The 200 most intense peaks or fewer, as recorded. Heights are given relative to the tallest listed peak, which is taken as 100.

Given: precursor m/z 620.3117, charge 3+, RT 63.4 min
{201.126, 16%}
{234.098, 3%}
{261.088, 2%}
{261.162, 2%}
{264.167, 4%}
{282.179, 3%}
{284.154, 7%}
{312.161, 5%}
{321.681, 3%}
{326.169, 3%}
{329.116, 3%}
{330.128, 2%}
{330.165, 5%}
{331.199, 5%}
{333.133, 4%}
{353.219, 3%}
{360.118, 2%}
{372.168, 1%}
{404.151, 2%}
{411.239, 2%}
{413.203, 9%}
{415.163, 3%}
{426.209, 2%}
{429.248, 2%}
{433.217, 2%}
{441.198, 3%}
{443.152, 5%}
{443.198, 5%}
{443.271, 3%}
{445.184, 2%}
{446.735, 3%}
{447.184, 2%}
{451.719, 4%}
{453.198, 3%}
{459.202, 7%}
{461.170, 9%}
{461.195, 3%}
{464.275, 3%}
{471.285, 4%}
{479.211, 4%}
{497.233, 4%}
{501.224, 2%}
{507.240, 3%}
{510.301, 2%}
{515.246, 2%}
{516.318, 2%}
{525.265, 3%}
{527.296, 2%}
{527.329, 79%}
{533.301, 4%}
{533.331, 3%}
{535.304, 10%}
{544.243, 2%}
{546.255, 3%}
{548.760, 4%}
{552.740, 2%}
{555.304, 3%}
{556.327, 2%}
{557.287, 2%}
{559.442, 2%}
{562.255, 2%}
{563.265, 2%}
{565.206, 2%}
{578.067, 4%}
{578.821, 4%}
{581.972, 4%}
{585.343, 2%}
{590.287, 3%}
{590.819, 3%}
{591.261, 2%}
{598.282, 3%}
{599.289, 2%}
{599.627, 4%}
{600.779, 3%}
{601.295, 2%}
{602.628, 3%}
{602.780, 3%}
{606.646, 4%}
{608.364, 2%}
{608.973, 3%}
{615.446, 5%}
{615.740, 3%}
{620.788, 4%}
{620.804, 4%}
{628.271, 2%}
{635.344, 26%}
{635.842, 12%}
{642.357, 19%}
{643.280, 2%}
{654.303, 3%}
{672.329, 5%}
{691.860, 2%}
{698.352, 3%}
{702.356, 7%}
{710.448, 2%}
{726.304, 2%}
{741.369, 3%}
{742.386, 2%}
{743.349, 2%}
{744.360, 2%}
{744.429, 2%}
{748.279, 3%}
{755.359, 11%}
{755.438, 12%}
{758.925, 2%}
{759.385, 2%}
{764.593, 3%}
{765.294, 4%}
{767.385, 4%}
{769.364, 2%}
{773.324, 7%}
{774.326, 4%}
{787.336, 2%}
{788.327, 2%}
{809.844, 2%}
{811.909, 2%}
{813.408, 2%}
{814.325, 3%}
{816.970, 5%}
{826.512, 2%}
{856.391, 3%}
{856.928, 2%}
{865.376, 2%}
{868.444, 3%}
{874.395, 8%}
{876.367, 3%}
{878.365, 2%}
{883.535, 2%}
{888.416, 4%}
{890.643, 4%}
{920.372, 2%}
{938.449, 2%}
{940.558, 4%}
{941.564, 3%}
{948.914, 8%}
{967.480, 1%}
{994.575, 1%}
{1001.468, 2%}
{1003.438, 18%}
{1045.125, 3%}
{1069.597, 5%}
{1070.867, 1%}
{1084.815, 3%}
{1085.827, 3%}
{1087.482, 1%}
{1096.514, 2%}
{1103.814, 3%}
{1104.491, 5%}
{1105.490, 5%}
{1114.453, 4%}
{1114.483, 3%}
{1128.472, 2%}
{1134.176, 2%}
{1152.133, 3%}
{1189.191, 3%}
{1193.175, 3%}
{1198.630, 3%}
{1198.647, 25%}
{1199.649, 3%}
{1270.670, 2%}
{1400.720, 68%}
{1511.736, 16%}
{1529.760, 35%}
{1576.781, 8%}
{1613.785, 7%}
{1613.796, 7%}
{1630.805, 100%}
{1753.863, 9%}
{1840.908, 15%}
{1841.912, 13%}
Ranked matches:
1. DLTEMAEEGKLDPVVGR, 99%
Precursor error: -0.5 ppm | Matched intensity: 53% | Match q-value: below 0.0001 | Order not fixed by the main ion series: P13-R17
Fragment assignments:
527.329: y5
264.167: y5^2+
642.357: y6
321.681: y6^2+
755.438: y7
883.535: y8
940.558: y9
1069.597: y10
535.304: y10^2+
1198.647: y11
635.344: y12^2+
1400.720: y13
1529.760: y14
1630.805: y15
581.972: y16^3+
330.165: b3
459.202: b4
1104.491: b10
552.740: b10^2+
510.301: y5-NH3
590.819: y11-H2O^2+
691.860: y13-H2O^2+
1511.736: y14-H2O
1613.785: y15-NH3
312.161: b3-H2O
441.198: b4-H2O
643.280: b6-H2O
600.779: b11-NH3^2+
201.126: a2
261.088: internal EM
326.169: internal LDP
330.128: internal AEE
353.219: internal PVVG
461.170: internal EMAE
635.842: y12^2+ M+1
941.564: y9 M+1
1105.490: b10 M+1
1199.649: y11 M+1

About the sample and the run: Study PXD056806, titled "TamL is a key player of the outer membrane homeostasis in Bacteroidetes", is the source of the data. Sample organism: Flavobacterium johnsoniae. Sample conditions: medium: CYE medium. The digesting enzyme was trypsin. Mass spectrometer: timsTOF Pro.